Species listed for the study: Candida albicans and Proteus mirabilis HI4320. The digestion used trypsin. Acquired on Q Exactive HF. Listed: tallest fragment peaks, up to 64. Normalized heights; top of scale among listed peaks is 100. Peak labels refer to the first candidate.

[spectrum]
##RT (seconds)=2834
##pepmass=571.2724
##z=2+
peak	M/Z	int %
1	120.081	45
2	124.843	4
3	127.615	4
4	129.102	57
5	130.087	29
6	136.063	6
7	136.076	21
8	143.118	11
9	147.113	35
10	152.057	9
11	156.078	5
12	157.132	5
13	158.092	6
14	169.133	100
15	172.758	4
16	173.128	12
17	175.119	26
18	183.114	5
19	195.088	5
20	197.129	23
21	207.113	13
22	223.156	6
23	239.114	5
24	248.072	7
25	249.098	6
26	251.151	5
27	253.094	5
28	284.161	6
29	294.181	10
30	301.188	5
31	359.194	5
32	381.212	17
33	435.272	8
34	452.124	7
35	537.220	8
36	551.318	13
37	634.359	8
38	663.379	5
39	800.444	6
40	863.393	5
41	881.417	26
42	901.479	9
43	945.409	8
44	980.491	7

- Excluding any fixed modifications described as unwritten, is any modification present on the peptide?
  Yes, it carries carbamidomethylation on C4 and oxidation on M5.

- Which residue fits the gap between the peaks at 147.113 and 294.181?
  The gap amounts to 147.068; the matching residue is phenylalanine (F) at residue mass 147.068.

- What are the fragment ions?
  y(1) +K at 147.11, y(2) +F at 294.18, y(3) +S at 381.21, y(5) +GL at 551.32, y(8) +SC[Carbamidomethyl]M[Oxidation] at 945.41, b(2) +PV at 197.13, b(3) +S at 284.16, y(1)-H2O at 129.10, y(1)-NH3 at 130.09, y(6)-CH4SO at 634.36, y(8)-CH4SO at 881.42, y(9)-CH4SO at 980.49, a(2) at 169.13, int. SC[Carbamidomethyl] at 248.07, int. SC[Carbamidomethyl]M[Oxidation]G at 452.12, immonium F at 120.08

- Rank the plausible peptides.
  PVSC[Carbamidomethyl]M[Oxidation]GLSFK (prob. 99%)

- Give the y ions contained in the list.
  y1, y2, y3, y5 and y8.

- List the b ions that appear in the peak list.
  b2 and b3.